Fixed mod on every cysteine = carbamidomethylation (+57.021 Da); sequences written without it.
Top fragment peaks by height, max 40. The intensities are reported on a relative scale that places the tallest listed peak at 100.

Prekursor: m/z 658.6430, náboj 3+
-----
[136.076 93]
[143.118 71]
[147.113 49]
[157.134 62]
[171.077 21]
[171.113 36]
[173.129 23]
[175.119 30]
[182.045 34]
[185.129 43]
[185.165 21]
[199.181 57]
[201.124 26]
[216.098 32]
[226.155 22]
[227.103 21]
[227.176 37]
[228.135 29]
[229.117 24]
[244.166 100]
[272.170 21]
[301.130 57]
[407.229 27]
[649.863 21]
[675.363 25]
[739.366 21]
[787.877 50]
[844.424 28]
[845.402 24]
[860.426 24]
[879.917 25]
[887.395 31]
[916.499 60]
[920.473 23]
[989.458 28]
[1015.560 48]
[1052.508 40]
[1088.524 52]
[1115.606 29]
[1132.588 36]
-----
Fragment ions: 147.113 [y1]; 244.166 [y2]; 407.229 [y3]; 920.473 [y8]; 879.917 [y15²⁺]; 216.098 [b2]; 226.155 [y2-H2O]; 136.076 [Y immonium]
Assignment: TNSM[Oxidation]EEAFKDADIVYPK
Reliability: high
Alternative assignments: nothing close
Molecular formula: C86H132N20O31S; Calculated mass: 1972.9088 Da; Precursor mass error: -0.8 ppm; Bond coverage: 5 of 16; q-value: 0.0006; Precursor neutral mass: 1972.907 Da; Residues the ladder does not order: T1-N2, S3-K9, D10-V14

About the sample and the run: Cleaved with trypsin.